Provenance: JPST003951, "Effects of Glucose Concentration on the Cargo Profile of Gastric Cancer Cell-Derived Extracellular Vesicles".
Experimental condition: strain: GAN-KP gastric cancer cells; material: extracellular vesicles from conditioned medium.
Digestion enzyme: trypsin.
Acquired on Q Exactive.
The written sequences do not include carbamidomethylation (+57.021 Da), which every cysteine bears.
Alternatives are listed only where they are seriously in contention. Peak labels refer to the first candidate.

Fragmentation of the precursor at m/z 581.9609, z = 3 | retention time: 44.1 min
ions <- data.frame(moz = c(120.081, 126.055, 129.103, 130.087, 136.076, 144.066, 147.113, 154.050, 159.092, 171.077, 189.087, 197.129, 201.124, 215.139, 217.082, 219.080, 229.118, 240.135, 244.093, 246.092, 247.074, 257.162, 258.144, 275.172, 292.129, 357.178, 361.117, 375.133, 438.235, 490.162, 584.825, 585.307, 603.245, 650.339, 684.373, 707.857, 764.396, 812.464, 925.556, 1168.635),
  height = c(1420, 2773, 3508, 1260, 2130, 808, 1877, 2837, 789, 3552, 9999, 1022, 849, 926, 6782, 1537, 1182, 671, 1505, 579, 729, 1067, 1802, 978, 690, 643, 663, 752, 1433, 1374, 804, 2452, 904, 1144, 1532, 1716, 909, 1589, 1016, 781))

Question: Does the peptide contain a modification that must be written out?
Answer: No, nothing to report.

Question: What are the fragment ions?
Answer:
- y1 +K, 147.11
- y2 +Q, 275.17
- y3 +Y, 438.24
- y4 +F, 585.31
- y5 +V, 684.37
- y6 +K, 812.46
- y7 +I, 925.56
- y9 +NE, 1168.64
- y9++, 584.83
- y10++ +M, 650.34
- y11++ +D, 707.86
- y12++ +I, 764.40
- b2 +SE, 217.08
- y1-H2O, 129.10
- y1-NH3, 130.09
- y2-H2O, 257.16
- y2-NH3, 258.14
- a2, 189.09
- internal-ID-CO, 201.12
- internal-DM-CO, 219.08
- internal-ID, 229.12
- internal-NE, 244.09
- internal-MN, 246.09
- internal-DM, 247.07
- internal-YQ, 292.13
- internal-NEI, 357.18
- internal-DMN, 361.12
- internal-MNE, 375.13
- internal-DMNE, 490.16
- imm F, 120.08
- imm Y, 136.08

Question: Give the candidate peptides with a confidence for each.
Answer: SEIDMNEIKVFYQK (0.99)

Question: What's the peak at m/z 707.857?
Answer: Peak m/z 707.857 -> y11++: the last 11 residues (DMNEIKVFYQK), charge 2+.

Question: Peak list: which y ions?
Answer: y1, y2, y3, y4, y5, y6, y7, y9, y10, y11 and y12.

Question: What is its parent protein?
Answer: Annexin A1 (Anxa1, P10107), residues 304 to 317.

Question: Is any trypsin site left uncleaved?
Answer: 1, after K9.